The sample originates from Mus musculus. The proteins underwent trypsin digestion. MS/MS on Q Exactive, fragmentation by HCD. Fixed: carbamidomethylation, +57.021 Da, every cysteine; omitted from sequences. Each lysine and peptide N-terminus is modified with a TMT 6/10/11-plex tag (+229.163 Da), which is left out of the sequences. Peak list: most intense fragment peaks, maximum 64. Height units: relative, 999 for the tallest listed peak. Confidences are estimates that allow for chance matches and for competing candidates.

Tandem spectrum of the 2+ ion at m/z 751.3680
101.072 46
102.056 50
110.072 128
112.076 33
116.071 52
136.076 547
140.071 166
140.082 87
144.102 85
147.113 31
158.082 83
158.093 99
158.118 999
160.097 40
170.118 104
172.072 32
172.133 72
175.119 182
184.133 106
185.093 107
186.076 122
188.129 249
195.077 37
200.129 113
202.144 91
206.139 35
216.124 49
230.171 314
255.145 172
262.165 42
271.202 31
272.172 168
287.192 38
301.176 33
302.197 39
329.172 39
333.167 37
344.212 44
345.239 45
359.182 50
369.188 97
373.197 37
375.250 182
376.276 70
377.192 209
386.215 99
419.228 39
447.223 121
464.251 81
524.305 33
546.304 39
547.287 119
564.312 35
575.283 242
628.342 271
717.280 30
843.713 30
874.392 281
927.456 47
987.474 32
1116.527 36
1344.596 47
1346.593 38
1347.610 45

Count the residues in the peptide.
It has 11 residues.

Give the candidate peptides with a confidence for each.
1. GCQPSDIENPR	0.99

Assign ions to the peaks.
ion	m/z
y(1)	175.12
y(2)	272.17
y(3)	386.22
y(5)	628.34
y(8)	927.46
b(1)	287.19
b(2)	447.22
b(3)	575.28
b(6)	874.39
b(7)	987.47
b(8)	1116.53
y(1)-17	158.09
y(2)-17	255.15
y(3)-17	369.19
a(2)	419.23
a(3)	547.29
Imm-Q	101.07
Imm-E	102.06
tag ion	230.17